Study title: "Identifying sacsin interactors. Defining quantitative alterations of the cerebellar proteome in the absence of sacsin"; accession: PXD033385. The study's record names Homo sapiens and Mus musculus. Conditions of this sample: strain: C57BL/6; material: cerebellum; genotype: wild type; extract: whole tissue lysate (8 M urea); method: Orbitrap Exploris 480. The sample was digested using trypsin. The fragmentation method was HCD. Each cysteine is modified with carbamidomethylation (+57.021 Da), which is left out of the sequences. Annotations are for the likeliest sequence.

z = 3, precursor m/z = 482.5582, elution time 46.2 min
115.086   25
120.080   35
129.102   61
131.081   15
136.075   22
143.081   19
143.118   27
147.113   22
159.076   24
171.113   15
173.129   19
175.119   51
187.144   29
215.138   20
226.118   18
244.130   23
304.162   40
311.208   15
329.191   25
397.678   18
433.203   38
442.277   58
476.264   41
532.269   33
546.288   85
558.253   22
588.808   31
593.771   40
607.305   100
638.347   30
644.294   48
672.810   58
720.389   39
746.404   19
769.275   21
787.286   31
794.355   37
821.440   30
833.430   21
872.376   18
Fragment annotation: [(131.081, "a2"), (159.076, "b2"), (175.119, "y1"), (304.162, "y2"), (433.203, "y3"), (546.288, "y4"), (558.253, "y9++"), (593.771, "y10++"), (644.294, "y11++"), (672.810, "y12++"), (746.404, "y6"), (769.275, "b8-H2O"), (787.286, "b8"), (833.430, "y7")]
Top candidate: TGTAEMSSILEER, carrying a sodium ion in place of a proton (+21.982 Da) at an undetermined site
ID confidence: 90%
Observed mass: 1444.653 Da